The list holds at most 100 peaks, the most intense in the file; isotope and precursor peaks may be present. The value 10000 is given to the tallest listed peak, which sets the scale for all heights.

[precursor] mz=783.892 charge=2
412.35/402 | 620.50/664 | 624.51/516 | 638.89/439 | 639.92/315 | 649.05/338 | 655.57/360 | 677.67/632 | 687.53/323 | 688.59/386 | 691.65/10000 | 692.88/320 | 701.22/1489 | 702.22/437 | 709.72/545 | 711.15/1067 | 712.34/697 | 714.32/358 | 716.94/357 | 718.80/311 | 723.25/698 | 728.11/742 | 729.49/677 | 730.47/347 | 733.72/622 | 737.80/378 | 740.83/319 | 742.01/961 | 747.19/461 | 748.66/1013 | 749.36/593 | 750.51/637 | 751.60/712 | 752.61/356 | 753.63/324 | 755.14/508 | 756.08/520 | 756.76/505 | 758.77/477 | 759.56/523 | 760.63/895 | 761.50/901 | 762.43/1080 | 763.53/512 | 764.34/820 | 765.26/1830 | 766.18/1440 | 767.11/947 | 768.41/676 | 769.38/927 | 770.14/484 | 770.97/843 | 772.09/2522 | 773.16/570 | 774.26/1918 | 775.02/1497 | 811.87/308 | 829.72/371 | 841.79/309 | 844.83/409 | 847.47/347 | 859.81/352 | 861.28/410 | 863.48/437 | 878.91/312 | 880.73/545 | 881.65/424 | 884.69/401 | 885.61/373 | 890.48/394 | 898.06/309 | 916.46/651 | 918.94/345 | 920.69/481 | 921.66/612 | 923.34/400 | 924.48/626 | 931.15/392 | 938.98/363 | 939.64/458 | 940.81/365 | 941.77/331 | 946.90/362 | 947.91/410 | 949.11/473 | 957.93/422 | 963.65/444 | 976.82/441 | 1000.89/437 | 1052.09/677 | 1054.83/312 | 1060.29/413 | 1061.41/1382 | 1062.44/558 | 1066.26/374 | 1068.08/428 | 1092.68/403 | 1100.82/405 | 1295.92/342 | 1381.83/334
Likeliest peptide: GQPGM[+15.9949]SIFIAYNPR
Confidence in the match: 80%
Lower-ranked matches: something else [20%]
Measured neutral mass: 1565.769 Da
Peaks accounted for: 691.65 y12++, 863.48 y7-NH3, 1381.83 y12

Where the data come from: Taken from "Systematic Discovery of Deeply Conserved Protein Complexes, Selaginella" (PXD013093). Source species: Selaginella moellendorffii. Sample conditions: run type: fraction series; material: green tissue; extract: native protein extract, size exclusion chromatography; fraction: SEC fraction 04. Cleavage enzyme: trypsin. MS instrument: Orbitrap Fusion Lumos. Fragment tolerance: 0.5 m/z.